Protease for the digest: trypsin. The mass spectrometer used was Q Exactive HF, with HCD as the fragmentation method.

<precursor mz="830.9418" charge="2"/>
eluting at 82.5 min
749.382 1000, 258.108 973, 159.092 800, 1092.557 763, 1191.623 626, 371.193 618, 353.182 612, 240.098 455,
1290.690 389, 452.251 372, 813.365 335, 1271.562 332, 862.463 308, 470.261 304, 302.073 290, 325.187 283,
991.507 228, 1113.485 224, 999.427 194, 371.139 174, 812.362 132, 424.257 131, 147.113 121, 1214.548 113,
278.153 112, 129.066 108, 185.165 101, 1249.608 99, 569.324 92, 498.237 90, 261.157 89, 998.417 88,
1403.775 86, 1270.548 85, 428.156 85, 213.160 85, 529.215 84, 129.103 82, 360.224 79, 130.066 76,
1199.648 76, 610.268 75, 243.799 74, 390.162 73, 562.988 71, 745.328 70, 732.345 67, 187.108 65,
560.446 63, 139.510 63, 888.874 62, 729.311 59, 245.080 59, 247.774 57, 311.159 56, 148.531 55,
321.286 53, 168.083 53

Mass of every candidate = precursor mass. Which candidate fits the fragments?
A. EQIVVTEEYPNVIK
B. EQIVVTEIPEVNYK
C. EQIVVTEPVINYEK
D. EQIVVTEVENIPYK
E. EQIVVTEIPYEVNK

E, peptide EQIVVTEIPYEVNK. b and y ion matches: 11 for A, 12 for B, 11 for C, 11 for D and 14 for E.

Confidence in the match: 0.99
Peak assignments: [(129.103, "y1-H2O"), (147.113, "y1"), (185.165, "int. IV-CO"), (213.160, "int. IV"), (240.098, "b2-H2O"), (258.108, "b2"), (261.157, "y2"), (353.182, "b3-H2O"), (360.224, "y3"), (371.193, "b3"), (390.162, "int. PYE"), (452.251, "b4-H2O"), (470.261, "b4"), (569.324, "b5"), (749.382, "y6"), (862.463, "y7"), (991.507, "y8"), (1092.557, "y9"), (1191.623, "y10"), (1290.690, "y11"), (1403.775, "y12")]